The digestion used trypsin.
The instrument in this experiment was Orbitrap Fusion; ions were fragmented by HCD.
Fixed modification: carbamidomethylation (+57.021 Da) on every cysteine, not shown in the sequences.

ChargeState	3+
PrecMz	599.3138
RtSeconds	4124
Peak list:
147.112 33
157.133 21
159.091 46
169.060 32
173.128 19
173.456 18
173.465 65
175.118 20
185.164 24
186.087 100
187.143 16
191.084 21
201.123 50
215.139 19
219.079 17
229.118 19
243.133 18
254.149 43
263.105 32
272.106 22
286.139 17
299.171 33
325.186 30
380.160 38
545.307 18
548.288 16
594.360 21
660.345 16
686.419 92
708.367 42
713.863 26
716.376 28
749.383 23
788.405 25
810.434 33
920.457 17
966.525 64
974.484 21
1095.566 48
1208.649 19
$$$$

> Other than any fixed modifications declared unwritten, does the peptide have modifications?
No, nothing to report.

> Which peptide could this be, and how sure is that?
ANLASMIEGVTDGYVKK
P(correct): 0.99

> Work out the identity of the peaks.
147.112  y1
169.060  b2-NH3
186.087  b2
286.139  EGV internal
299.171  b3
548.288  y10++
594.360  y5
713.863  y13++
749.383  y14++
810.434  y7
966.525  y9
1095.566  y10
1208.649  y11

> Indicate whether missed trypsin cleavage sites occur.
1 missed, following K16.

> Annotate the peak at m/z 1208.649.
m/z 1208.649 is due to y11, that is, the last 11 residues (IEGVTDGYVKK), charge 1+.